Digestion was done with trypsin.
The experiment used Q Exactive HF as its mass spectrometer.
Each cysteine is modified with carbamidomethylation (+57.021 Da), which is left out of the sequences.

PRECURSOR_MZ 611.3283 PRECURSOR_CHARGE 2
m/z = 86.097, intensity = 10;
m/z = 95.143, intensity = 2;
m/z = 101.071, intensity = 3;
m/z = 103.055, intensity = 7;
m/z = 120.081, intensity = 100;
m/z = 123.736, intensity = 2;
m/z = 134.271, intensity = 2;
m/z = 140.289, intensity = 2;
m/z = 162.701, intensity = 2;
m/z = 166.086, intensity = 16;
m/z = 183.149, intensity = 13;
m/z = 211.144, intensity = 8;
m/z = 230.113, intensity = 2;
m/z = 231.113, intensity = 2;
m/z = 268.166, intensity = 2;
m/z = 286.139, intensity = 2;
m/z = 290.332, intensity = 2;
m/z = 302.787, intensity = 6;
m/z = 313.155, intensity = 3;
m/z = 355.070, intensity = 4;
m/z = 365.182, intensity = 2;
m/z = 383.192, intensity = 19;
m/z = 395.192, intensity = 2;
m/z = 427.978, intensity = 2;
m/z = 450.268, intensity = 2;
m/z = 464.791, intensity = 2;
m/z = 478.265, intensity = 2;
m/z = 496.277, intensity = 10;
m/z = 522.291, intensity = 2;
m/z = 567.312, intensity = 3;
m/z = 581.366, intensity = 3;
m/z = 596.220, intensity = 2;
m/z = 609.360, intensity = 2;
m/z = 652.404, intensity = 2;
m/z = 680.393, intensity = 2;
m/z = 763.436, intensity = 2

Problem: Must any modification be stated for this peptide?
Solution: No, none to report.

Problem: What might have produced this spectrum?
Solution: LPIGDLATQFF
Probability: 0.99
Close rivals: none close

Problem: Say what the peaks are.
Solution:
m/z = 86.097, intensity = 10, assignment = immonium L/I;
m/z = 95.143, intensity = 2, assignment = unknown;
m/z = 101.071, intensity = 3, assignment = immonium Q;
m/z = 103.055, intensity = 7, assignment = unknown;
m/z = 120.081, intensity = 100, assignment = immonium F;
m/z = 123.736, intensity = 2, assignment = unknown;
m/z = 134.271, intensity = 2, assignment = unknown;
m/z = 140.289, intensity = 2, assignment = unknown;
m/z = 162.701, intensity = 2, assignment = unknown;
m/z = 166.086, intensity = 16, assignment = y1+;
m/z = 183.149, intensity = 13, assignment = a2+;
m/z = 211.144, intensity = 8, assignment = b2+;
m/z = 230.113, intensity = 2, assignment = int(TQ);
m/z = 231.113, intensity = 2, assignment = unknown;
m/z = 268.166, intensity = 2, assignment = int(PIG);
m/z = 286.139, intensity = 2, assignment = int(IGD);
m/z = 290.332, intensity = 2, assignment = unknown;
m/z = 302.787, intensity = 6, assignment = unknown;
m/z = 313.155, intensity = 3, assignment = y2+;
m/z = 355.070, intensity = 4, assignment = unknown;
m/z = 365.182, intensity = 2, assignment = unknown;
m/z = 383.192, intensity = 19, assignment = int(PIGD);
m/z = 395.192, intensity = 2, assignment = unknown;
m/z = 427.978, intensity = 2, assignment = unknown;
m/z = 450.268, intensity = 2, assignment = unknown;
m/z = 464.791, intensity = 2, assignment = unknown;
m/z = 478.265, intensity = 2, assignment = b5-H2O+;
m/z = 496.277, intensity = 10, assignment = b5+;
m/z = 522.291, intensity = 2, assignment = unknown;
m/z = 567.312, intensity = 3, assignment = int(PIGDLA);
m/z = 581.366, intensity = 3, assignment = a6+;
m/z = 596.220, intensity = 2, assignment = unknown;
m/z = 609.360, intensity = 2, assignment = b6+;
m/z = 652.404, intensity = 2, assignment = a7+;
m/z = 680.393, intensity = 2, assignment = b7+;
m/z = 763.436, intensity = 2, assignment = b8-H2O+

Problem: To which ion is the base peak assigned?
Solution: Peak m/z 120.081 -> immonium F: the immonium ion of phenylalanine.